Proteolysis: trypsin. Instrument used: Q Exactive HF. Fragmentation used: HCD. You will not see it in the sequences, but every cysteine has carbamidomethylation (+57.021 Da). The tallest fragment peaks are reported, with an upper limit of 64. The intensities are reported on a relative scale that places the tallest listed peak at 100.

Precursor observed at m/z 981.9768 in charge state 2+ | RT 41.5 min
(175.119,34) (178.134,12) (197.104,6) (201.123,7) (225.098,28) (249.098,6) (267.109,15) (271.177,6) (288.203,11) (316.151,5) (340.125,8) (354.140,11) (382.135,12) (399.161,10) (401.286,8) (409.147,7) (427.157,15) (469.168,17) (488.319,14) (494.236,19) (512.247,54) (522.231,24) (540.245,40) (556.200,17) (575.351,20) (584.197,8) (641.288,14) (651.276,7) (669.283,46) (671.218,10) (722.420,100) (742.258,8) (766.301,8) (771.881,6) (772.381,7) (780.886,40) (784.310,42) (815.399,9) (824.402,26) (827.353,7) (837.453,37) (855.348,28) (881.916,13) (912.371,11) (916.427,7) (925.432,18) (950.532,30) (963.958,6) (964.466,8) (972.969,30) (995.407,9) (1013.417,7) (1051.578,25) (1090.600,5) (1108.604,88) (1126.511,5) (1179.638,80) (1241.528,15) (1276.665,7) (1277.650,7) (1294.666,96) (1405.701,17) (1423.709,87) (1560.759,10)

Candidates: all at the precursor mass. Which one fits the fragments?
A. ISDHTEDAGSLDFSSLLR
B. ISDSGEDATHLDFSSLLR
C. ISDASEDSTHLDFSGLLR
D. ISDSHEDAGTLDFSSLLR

D fits best.

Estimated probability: 0.99
Peak identities:
y1+	175.119
internal SH-CO	197.104
b2+	201.123
internal SH	225.098
internal HE-H2O	249.098
internal HE	267.109
y2-NH3+	271.177
y2+	288.203
b3+	316.151
internal DSH	340.125
internal SHE	354.140
internal HED	382.135
y3+	401.286
internal SDSH	427.157
internal DSHE	469.168
y4+	488.319
a5+	512.247
b5-H2O+	522.231
b5+	540.245
y5+	575.351
a6+	641.288
b6-H2O+	651.276
b6+	669.283
y6+	722.420
b7-H2O+	766.301
y14-H2O++	771.881
y14-H2O++ M+1	772.381
y14++	780.886
b7+	784.310
y15-H2O++	815.399
y15++	824.402
a8+	827.353
y7+	837.453
b8+	855.348
y16++	881.916
b9+	912.371
y17-H2O++	916.427
y17++	925.432
y8+	950.532
parent-H2O++	972.969
b10-H2O+	995.407
b10+	1013.417
y9+	1051.578
y10+	1108.604
b11+	1126.511
y11+	1179.638
b12+	1241.528
y12-H2O+	1276.665
y12+	1294.666
y13-H2O+	1405.701
y13+	1423.709
y14+	1560.759